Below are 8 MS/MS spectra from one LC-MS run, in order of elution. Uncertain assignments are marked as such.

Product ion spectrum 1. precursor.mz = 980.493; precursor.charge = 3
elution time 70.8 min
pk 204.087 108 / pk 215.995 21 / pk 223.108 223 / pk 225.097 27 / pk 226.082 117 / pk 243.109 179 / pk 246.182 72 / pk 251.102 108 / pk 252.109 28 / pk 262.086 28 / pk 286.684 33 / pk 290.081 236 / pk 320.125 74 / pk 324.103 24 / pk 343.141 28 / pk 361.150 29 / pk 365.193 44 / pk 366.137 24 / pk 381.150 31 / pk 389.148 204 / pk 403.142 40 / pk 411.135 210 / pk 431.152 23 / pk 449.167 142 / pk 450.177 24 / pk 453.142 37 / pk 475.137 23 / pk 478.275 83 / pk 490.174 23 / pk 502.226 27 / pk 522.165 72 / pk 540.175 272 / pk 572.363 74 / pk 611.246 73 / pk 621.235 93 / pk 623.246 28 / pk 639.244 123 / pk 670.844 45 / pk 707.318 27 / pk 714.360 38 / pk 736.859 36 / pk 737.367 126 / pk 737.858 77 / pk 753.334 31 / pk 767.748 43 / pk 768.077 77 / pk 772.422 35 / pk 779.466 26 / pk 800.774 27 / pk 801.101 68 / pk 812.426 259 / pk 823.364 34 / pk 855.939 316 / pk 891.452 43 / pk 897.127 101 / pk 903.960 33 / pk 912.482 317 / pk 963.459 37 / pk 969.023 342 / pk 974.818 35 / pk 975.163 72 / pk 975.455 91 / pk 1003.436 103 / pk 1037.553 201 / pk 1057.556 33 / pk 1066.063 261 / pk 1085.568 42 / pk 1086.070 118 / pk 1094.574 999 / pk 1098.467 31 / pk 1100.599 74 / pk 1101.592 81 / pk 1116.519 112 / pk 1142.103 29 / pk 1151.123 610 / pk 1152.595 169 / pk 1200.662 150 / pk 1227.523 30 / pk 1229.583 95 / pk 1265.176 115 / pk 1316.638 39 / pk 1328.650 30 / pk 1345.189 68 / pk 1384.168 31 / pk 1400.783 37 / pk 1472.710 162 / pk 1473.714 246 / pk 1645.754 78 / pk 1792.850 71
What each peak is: -
Suggested sequence: none found
Measured neutral mass: 2938.457 Da

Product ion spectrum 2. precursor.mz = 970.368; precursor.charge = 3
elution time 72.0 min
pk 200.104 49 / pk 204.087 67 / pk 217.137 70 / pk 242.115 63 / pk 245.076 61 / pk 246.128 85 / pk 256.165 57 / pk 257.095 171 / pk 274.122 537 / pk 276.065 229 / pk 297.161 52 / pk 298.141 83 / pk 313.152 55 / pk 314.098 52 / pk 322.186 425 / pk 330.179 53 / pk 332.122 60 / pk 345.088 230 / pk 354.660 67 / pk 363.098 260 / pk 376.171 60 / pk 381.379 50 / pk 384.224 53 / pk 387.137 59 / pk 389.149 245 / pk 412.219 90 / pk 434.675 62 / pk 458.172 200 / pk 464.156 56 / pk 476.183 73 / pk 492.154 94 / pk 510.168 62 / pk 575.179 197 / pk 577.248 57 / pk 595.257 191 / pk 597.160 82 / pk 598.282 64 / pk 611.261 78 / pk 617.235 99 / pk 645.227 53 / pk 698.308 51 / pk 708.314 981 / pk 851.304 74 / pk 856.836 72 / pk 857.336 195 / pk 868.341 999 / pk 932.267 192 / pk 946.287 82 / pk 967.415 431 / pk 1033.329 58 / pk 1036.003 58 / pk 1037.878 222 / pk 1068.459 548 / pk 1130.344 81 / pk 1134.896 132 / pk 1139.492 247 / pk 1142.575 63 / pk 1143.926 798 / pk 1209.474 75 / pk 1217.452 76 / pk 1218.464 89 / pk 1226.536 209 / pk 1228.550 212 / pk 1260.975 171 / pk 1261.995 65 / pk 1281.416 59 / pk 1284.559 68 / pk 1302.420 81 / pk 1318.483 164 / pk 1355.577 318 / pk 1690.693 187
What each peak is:
y2 +FR 322.186
y4 +C(+57.02)E 611.261
y5 +P 708.314
y5^2+ 354.660
y6 +C(+57.02) 868.341
y6^2+ 434.675
y7 +V 967.415
y8 +T 1068.459
y9 +A 1139.492
y10 +S 1226.536
y11 +E 1355.577
y14 +GYD 1690.693
y17^2+ +C(+57.02)SD(+21.98) 1037.878
y19^2+ +PD 1143.926
y20^2+ +F 1217.452
y21^2+ +S 1260.975
y22^2+ +D 1318.483
b2 +LC(+57.02) 274.122
b3 +D 389.149
b4 +S 476.183
y6-NH3 851.304
y19-H2O^2+ 1134.896
b4-H2O 458.172
a2 246.128
internal DE 245.076
internal C(+57.02)D 276.065
internal C(+57.02)DS-H2O 345.088
internal C(+57.02)DS 363.098
internal PC(+57.02)E 387.137
internal C(+57.02)DSF 510.168
internal PDC(+57.02)SD(+21.98) 597.160
Suggested sequence: LC(+57.02)DSFPDC(+57.02)SDGYDESATVC(+57.02)PC(+57.02)EFR with a sodium ion in place of a proton (+21.982 Da); the site is not settled [fairly high, 90%]
Measured neutral mass: 2908.082 Da

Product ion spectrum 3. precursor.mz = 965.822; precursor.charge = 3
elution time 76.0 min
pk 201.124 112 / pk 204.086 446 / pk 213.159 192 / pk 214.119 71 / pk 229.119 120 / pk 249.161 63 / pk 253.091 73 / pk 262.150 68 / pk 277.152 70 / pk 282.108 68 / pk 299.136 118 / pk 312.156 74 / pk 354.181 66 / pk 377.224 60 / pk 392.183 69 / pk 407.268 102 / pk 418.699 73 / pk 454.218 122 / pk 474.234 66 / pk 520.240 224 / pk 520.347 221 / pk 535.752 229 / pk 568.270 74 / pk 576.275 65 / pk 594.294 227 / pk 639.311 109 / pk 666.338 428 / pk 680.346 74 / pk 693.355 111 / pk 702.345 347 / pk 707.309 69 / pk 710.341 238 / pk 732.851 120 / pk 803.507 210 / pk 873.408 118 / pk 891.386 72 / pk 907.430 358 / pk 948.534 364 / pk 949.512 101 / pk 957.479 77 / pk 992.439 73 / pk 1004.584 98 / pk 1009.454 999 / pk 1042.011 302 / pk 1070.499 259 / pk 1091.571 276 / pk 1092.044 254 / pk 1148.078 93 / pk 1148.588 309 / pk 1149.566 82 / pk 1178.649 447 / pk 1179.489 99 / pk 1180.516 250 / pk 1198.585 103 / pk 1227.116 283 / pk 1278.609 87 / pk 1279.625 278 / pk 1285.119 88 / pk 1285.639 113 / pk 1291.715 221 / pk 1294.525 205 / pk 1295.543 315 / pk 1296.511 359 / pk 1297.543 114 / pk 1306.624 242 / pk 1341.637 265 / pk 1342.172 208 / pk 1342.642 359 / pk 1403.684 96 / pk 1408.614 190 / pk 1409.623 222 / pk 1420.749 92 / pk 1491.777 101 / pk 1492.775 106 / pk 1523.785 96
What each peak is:
y5 666.338
y8 +PMD 1009.454
y11 +PTV 1306.624
y12 +P 1403.684
y12^2+ 702.345
y18^2+ 1042.011
y20^2+ +IV 1148.078
y21^2+ +T 1198.585
y22^2+ +G 1227.116
y24^2+ +ND 1341.637
b2 +LV 213.159
b12 1291.715
b13 +E 1420.749
b14 +A 1491.777
y8-NH3 992.439
y20^2+ M+1 1148.588
b14 M+1 1492.775
Suggested sequence: LVNDGTIVPRPEEAPPTVPMDYAWAR isolated at M+1 [fairly high, 90%]
Modified residues: none | Intensity explained: 31% | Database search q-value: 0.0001 | Protein's organism: Dreissena polymorpha | Measured neutral mass: 2894.444 Da (M+1 peak)

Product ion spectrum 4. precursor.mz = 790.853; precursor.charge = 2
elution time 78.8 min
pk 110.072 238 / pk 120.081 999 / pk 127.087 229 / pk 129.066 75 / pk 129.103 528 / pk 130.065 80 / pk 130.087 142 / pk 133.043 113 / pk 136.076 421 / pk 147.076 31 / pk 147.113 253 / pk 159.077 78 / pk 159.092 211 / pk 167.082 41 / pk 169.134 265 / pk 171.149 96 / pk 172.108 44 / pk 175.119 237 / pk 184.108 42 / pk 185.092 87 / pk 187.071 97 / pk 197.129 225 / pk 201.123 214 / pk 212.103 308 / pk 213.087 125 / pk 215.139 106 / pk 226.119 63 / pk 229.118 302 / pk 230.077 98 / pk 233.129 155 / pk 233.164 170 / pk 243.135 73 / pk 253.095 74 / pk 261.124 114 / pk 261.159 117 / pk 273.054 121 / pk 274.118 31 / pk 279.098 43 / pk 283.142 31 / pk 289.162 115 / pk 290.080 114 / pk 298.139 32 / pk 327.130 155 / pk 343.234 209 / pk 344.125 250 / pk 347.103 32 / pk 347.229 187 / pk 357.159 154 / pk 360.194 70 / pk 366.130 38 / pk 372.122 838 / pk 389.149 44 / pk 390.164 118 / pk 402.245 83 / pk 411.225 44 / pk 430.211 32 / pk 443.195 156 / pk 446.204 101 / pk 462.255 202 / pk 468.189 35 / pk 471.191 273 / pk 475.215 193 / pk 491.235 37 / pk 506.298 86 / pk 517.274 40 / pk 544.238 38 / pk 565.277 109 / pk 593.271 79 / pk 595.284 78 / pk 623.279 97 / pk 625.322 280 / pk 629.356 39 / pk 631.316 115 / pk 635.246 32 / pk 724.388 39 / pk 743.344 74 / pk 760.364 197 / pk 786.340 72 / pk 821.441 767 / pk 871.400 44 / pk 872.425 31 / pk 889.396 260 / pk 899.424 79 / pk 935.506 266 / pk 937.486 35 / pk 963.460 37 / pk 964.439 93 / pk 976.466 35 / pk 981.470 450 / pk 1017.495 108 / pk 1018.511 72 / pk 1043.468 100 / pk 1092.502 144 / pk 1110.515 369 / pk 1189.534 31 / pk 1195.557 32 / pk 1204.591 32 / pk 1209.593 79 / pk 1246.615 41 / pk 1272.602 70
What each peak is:
y1 +K 147.113
y3 +SL 347.229
y4 +D 462.255
y5 +Y 625.322
y6 +V 724.388
y7 +P 821.441
y7^2+ 411.225
y8 +C(+57.02) 981.470
y8^2+ 491.235
y9 +E 1110.515
y10 +V 1209.593
b2 +C(+39.99)E 273.054
b3 +V 372.122
b4 +V 471.191
y1-H2O 129.103
y1-NH3 130.087
y8-H2O 963.460
y8-NH3 964.439
y9-H2O 1092.502
a3 344.125
a4 443.195
internal C(+57.02)PV 357.159
internal PVY 360.194
internal YDS 366.130
internal VEC(+57.02) 389.149
internal PVYD 475.215
immonium C(cam) 133.043
immonium Y 136.076
Suggested sequence: C(+39.99)EVVEC(+57.02)PVYDSLK [medium, 75%] or something unlisted [very low, 25%]
Measured neutral mass: 1579.691 Da

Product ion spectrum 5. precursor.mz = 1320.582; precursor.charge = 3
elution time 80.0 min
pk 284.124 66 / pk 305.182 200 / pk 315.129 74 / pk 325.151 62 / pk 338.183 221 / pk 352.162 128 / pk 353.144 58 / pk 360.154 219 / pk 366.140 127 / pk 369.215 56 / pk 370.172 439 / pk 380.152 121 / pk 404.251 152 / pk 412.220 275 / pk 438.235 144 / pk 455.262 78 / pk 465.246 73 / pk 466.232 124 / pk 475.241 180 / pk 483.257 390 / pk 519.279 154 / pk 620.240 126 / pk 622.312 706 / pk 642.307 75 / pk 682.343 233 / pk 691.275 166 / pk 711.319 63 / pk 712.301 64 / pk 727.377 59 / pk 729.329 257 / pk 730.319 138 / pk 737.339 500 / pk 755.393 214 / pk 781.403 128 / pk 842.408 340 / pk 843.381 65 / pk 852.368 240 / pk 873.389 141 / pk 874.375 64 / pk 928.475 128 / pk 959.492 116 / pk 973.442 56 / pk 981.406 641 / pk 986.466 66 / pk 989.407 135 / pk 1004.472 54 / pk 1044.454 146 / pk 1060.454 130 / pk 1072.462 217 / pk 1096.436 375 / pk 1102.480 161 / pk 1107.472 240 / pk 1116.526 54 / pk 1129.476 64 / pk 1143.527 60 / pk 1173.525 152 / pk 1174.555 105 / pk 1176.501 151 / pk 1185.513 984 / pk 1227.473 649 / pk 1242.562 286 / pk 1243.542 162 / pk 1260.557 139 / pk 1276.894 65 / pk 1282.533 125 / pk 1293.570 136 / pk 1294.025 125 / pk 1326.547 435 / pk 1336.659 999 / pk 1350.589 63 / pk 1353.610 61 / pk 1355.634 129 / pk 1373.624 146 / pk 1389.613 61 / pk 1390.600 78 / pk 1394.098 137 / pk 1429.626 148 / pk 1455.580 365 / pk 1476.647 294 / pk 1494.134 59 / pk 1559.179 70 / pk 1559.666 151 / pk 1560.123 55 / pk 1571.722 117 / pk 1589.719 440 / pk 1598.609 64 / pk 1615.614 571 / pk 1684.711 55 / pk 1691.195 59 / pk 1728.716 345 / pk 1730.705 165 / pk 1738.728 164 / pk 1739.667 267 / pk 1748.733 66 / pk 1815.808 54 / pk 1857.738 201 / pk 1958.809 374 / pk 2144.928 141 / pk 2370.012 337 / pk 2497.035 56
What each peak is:
y2 +YR 338.183
y3 +H 475.241
y4 +F 622.312
y5 +D 737.339
y6 +D 852.368
y7 +E 981.406
y8 +D 1096.436
y9 +M 1227.473
y10 +V 1326.547
y11 +E 1455.580
y12 +C(+57.02) 1615.614
y13 +L 1728.716
y14 +E 1857.738
y15 +T 1958.809
y17^2+ +GK 1072.462
y19 +PE 2370.012
y19^2+ 1185.513
y26^2+ 1559.179
y29^2+ +PFD 1738.728
b4 369.215
b5 +N 483.257
b7 +PF 727.377
b8 +D 842.408
b9 +M 973.442
b10 +E 1102.480
b11 +A 1173.525
b12 +S 1260.557
b13 +I 1373.624
b15 +TD 1589.719
b17 +PE 1815.808
y12-NH3 1598.609
y19-H2O^2+ 1176.501
b5-H2O 465.246
b5-NH3 466.232
b12-H2O 1242.562
b12-NH3 1243.542
b13-H2O 1355.634
b15-H2O 1571.722
a5 455.262
internal PEG 284.124
internal PFD 360.154
internal PGTN 370.172
internal PEGK 412.220
internal PFDME 620.240
internal PEGKTE 642.307
internal PFDMEA 691.275
Suggested sequence: IPGTNPFDMEASITDPEGKTELC(+57.02)EVMDEDDFHYR isolated at M+1 [high, 99%]
Modified residues: carbamidomethylation on C23 | Intensity explained: 63% | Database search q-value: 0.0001 | Protein's organism: Dreissena polymorpha | Measured neutral mass: 3958.724 Da (M+1 peak)

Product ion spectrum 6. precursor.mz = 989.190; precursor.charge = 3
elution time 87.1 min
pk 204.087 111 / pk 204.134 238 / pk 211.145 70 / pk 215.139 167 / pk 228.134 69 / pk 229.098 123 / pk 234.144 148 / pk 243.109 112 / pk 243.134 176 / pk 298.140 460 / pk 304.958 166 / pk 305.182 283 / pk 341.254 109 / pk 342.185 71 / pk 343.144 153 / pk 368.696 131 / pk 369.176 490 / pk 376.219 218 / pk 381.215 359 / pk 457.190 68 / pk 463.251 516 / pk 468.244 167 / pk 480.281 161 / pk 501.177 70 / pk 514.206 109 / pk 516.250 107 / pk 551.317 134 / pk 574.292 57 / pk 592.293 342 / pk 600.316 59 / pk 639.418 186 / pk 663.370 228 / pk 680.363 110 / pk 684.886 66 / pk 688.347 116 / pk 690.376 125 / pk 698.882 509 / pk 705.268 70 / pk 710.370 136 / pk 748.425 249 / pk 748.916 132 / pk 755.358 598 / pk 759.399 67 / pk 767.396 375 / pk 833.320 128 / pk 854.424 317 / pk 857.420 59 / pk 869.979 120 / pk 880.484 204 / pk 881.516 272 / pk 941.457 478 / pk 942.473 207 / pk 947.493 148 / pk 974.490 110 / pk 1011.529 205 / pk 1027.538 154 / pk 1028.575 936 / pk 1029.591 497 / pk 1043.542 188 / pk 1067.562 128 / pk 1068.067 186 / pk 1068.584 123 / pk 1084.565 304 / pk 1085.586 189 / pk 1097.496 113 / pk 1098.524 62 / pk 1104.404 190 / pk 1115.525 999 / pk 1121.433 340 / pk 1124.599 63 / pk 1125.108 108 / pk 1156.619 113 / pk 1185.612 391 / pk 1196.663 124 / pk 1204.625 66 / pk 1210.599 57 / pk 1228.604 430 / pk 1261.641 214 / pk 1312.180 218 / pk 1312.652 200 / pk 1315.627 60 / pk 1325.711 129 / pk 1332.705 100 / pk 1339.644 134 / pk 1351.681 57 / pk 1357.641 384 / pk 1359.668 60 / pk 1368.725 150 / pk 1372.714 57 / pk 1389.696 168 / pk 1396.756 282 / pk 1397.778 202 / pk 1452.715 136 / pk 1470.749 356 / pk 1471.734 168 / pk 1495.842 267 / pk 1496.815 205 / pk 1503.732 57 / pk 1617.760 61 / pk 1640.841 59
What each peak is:
y2 +GK 204.134
y3 +T 305.182
y4 +A 376.219
y5 +S 463.251
y6 +E 592.293
y7 +Y 755.358
y8 +V 854.424
y9 +S 941.457
y11 +SS 1115.525
y12 +L 1228.604
y13 +E 1357.641
y16 +AVL 1640.841
b3 +KLV 341.254
b6 +QGL 639.418
b9 +GGQ 881.516
b13 1325.711
b13^2+ 663.370
b14 +A 1396.756
b14^2+ 698.882
b15 +V 1495.842
b15^2+ 748.425
y7-H2O^2+ 369.176
y12-H2O 1210.599
y13-H2O 1339.644
y14-H2O 1452.715
b14-NH3^2+ 690.376
b27-H2O^2+ 1372.714
internal LE-CO 215.139
internal VQ 228.134
internal GGQ 243.109
internal LE 243.134
internal PAE 298.140
internal PAEAV 468.244
Suggested sequence: KLVQGLGGQFPAEAVLELSSSVYESATGK [medium, 75%] or something unlisted [very low, 25%]
Measured neutral mass: 2964.548 Da

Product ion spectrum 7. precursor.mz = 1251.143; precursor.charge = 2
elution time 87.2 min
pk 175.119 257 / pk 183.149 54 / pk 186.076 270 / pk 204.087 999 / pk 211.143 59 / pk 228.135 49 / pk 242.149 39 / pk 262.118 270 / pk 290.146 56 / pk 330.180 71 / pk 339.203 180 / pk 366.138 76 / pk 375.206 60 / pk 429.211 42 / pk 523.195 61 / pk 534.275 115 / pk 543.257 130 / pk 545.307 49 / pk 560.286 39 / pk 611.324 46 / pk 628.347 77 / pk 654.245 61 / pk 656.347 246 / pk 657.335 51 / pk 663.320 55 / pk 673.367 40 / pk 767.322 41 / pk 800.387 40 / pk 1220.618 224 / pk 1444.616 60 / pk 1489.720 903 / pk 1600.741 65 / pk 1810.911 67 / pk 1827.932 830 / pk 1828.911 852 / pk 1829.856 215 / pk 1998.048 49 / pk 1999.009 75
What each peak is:
y1 +R 175.119
y2 +D 290.146
y4 +MI 534.275
y5 +E 663.320
y10 1220.618
y13 +PGD 1489.720
y16 +PLQ 1827.932
y18 +GL 1998.048
b2 +FN 262.118
b3 +L 375.206
b5 +QG 560.286
b6 +L 673.367
y14-NH3 1600.741
y14-H2O^2+ 800.387
y16-NH3 1810.911
b5-NH3 543.257
b6-NH3 656.347
internal LP-CO 183.149
internal LP 211.143
internal NL 228.135
internal LQ 242.149
internal PLQ 339.203
Suggested sequence: FNLQGLPLQPGDTELTIEMIDR isolated at M+1 [high, 98%]
Modified residues: none | Intensity explained: 56% | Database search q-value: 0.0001 | Protein's organism: Dreissena polymorpha | Measured neutral mass: 2500.271 Da (M+1 peak)

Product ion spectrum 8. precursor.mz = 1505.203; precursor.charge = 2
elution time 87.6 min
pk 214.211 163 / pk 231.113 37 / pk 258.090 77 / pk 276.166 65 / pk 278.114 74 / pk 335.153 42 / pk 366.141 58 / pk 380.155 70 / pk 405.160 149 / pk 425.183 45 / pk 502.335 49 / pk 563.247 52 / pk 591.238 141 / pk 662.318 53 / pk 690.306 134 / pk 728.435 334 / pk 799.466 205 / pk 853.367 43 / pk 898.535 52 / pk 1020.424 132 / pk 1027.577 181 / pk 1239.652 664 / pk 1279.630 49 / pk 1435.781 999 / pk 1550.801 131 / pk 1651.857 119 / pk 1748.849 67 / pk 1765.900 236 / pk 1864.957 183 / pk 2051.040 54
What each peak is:
y2 +TR 276.166
y4 +LI 502.335
y6 +PE 728.435
y7 +A 799.466
y8 +V 898.535
y9 +E 1027.577
y11 +PD 1239.652
y13 +PV 1435.781
y14 +D 1550.801
y15 +T 1651.857
y16 +N 1765.900
y17 +V 1864.957
y18 +W 2051.040
b2 +YN 278.114
b3 +F 425.183
y16-NH3 1748.849
internal PC(+57.02) 258.090
internal PC(+57.02)F 405.160
internal PC(+57.02)FW 591.238
internal PC(+57.02)FWV 690.306
Suggested sequence: YNFEPC(+57.02)FWVNTDPVPDEVAPELITR isolated at M+1 [fairly high, 85%] or something unlisted [very low, 15%]
Modified residues: carbamidomethylation on C6 | Intensity explained: 85% | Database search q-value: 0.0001 | Protein's organism: Dreissena polymorpha | Measured neutral mass: 3008.391 Da (M+1 peak)

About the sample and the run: The sample is from Dreissena polymorpha. Peptides were generated by digestion with trypsin. These spectra were measured on Q Exactive HF.